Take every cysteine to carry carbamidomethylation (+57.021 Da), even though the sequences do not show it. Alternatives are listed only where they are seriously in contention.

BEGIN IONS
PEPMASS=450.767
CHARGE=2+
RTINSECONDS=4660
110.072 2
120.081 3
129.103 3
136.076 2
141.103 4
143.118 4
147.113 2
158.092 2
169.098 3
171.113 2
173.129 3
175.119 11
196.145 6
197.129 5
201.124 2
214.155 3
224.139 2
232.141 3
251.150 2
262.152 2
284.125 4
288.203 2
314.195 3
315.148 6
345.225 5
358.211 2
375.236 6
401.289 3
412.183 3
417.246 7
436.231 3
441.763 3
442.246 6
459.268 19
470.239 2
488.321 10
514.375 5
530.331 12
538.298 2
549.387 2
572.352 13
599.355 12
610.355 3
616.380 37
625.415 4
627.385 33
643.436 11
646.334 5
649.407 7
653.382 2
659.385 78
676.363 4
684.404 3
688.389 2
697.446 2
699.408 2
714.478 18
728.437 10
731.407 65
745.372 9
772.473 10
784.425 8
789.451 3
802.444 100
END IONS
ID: QLSLNLGR (prob. 99%)
Calculated monoisotopic mass: 899.5189 Da
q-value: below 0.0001
Protein: Rhoptry protein ROP14 (BN1205_100330, A0A0F7VAM4)
Residues: 49-56
Species: Toxoplasma gondii
Order taken from the database: none
Ion assignments: y(1)-NH3 at 158.092, y(1) at 175.119, a(2) at 214.155, b(2)-H2O at 224.139, y(2) at 232.141, y(3) at 345.225, p-H2O²⁺ at 441.763, y(4) at 459.268, b(5)-H2O at 538.298, y(5) at 572.352, y(6) at 659.385, y(7) at 772.473

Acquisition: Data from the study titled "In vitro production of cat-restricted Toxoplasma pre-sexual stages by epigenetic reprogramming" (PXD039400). Species listed for the study: Homo sapiens and Toxoplasma gondii RH. Experimental condition: strain: RH AP2XII-1 mAID / AP2XI-2 mAID; material: infected human foreskin fibroblast cells; genotype: AP2XII-1 and AP2XI-2 conditional double knockdown (auxin-inducible degron); treatment: indole-3-acetic acid (AP2 depletion); time: 48 h; medium: DMEM with 10% fetal bovine serum. The proteins were cleaved with trypsin. For these measurements the instrument was Q Exactive HF.